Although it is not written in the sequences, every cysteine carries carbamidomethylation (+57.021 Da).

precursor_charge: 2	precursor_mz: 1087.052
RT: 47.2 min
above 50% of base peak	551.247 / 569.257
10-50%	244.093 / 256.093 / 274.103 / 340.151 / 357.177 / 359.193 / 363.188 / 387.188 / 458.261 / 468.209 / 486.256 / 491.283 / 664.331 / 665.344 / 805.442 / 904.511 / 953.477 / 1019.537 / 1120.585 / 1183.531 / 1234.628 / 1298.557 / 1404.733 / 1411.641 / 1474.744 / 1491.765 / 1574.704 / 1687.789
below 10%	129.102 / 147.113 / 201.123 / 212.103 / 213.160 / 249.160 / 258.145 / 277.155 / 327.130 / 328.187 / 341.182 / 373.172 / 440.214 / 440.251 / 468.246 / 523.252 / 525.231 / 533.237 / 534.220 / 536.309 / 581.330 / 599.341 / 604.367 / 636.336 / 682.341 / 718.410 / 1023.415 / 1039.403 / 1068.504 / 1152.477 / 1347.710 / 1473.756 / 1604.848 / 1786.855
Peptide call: (-18.01)-ELDQTISGLNTDVSNLKTDK (confidence 75%); alternatively none of these (confidence 25%)
Peak identities:
129.102 → y1-H2O+
147.113 → y1+
201.123 → int. IS
244.093 → int. DQ
258.145 → int. ISG
340.151 → b3+
357.177 → int. LDQ
359.193 → int. TISG
363.188 → y3+
440.214 → a4+
458.261 → int. LKTD
468.209 → b4+
491.283 → y4+
551.247 → b5-H2O+
569.257 → b5+
604.367 → y5+
664.331 → b6-H2O+
682.341 → b6+
718.410 → y6+
805.442 → y7+
904.511 → y8+
1019.537 → y9+
1120.585 → y10+
1234.628 → y11+
1347.710 → y12+
1404.733 → y13+
1473.756 → y14-H2O+
1474.744 → y14-NH3+
1491.765 → y14+
1604.848 → y15+

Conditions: organism=Prevotella intermedia ATCC 25611 = DSM 20706. Conditions of this sample: strain: ATCC 25611. Proteolytic enzyme: trypsin. Which instrument? Orbitrap Fusion Lumos.